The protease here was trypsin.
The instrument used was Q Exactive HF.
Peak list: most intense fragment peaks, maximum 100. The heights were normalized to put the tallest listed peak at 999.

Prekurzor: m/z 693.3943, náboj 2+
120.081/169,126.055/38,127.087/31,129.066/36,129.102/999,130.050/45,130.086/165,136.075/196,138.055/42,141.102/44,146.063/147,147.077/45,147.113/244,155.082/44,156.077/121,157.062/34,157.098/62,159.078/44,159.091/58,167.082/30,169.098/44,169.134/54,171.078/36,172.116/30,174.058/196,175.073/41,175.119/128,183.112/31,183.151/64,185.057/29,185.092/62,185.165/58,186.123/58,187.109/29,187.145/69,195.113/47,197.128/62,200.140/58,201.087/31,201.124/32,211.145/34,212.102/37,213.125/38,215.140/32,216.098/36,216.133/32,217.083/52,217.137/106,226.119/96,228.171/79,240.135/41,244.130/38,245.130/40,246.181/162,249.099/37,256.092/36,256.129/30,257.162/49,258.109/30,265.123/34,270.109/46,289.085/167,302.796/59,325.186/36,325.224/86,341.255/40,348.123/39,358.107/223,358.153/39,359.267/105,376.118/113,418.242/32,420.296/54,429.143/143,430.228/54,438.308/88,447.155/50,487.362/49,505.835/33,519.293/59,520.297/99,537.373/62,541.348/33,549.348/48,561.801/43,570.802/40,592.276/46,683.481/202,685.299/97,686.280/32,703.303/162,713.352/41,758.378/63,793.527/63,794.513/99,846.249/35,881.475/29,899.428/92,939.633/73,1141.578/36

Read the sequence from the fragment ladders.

A precursor at m/z 693.3943 with charge 2+ means a neutral mass of 1384.774 Da.

In the y series, reading runs from the C-terminus and begins at water plus a proton (19.018):
y1 147.113: +128.095 = K
y2 246.181: +99.068 = V
y3 359.267: +113.086 = L/I
y4 487.362: +128.095 = K
y6 683.481: +196.119 = maybe P + V; order not shown
y8 939.633: +256.152 = maybe K + Q; order not shown
The whole peptide (MH+) lies 446.15 above the last y ion, matching an open gap

Stepping through the b ions from the N-terminus, beginning from a proton (1.007):
b1 174.058: +173.051 = M with the terminal +42.01
b2 289.085: +115.027 = D
b3 376.118: +87.033 = S
b4 447.155: +71.037 = A
b6 703.303: +256.148 = maybe K + Q; order not shown
b8 899.428: +196.125 = maybe P + V; order not shown

The steps fix [Acetyl]-MDSA<gap 256.148><gap 196.125>KLVK, where a mass stands for residues that they leave open. Leu and Ile weigh the same, so both are written L.

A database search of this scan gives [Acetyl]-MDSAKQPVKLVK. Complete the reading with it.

256.148 Da is KQ, whose residues add up to 256.154.
196.125 Da is PV, whose residues add up to 196.121.
The peptide's calculated mass is 1384.775 Da.

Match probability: 99%
Assignments: 129.102: y(1)-H2O | 130.086: y(1)-NH3 | 146.063: a(1) | 147.113: y(1) | 174.058: b(1) | 228.171: y(2)-H2O | 246.181: y(2) | 289.085: b(2) | 325.186: int. QPV | 325.224: int. PVK | 341.255: y(3)-H2O | 348.123: a(3) | 358.107: b(3)-H2O | 359.267: y(3) | 376.118: b(3) | 429.143: b(4)-H2O | 438.308: int. PVKL | 447.155: b(4) | 487.362: y(4) | 505.835: y(9)++ | 537.373: int. PVKLV | 549.348: y(10)++ | 561.801: b(10)-H2O++ | 570.802: b(10)++ | 683.481: y(6) | 685.299: b(6)-H2O | 686.280: b(6)-NH3 | 703.303: b(6) | 794.513: y(7)-NH3 | 899.428: b(8) | 939.633: y(8)